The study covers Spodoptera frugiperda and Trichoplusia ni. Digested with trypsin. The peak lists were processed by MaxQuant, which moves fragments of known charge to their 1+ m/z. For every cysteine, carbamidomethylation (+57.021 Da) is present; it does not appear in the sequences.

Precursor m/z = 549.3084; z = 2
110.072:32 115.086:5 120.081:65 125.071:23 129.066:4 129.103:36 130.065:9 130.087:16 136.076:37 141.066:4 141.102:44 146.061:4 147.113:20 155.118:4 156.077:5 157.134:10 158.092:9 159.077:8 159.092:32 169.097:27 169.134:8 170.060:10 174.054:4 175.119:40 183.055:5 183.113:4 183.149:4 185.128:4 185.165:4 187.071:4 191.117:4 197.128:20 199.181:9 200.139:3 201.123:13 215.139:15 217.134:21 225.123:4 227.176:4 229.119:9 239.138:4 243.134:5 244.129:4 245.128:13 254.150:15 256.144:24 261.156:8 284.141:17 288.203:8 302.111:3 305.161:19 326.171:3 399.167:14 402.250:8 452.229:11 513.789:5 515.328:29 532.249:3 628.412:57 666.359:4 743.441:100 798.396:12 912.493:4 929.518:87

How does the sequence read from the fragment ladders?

The neutral mass calculated from the precursor m/z 549.3084 and charge 2+ is 1096.602 Da.

y ions in order from the C-terminus, measured from water plus a proton (19.018):
y1 175.119: +156.101 = R
y2 288.203: +113.084 = L/I
y3 402.250: +114.047 = N
y4 515.328: +113.078 = L/I
y5 628.412: +113.084 = L/I
y6 743.441: +115.029 = D
y7 929.518: +186.077 = W
Interval from the last y ion to the full peptide (MH+): 168.09 = possibly A + P (order not shown)

Partial sequence: {168.09}WDLLNLR. Read L as L or I.

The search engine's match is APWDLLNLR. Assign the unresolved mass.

168.09: AP, 168.090 by calculation
Whole peptide: calculated 1096.603 Da, measured 1096.602.

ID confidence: 0.99
Interpreted peaks:
175.119  y(1)
288.203  y(2)
402.250  y(3)
515.328  y(4)
628.412  y(5)
743.441  y(6)
929.518  y(7)
513.789  y(8)^2
169.097  b(2)
158.092  y(1)-17
912.493  y(7)-17
141.102  a(2)
199.181  LL-28 internal
201.123  DL-28 internal
227.176  LL internal
229.119  DL internal
256.144  PW-28 internal
284.141  PW internal
302.111  WD internal
399.167  PWD internal
159.092  W immonium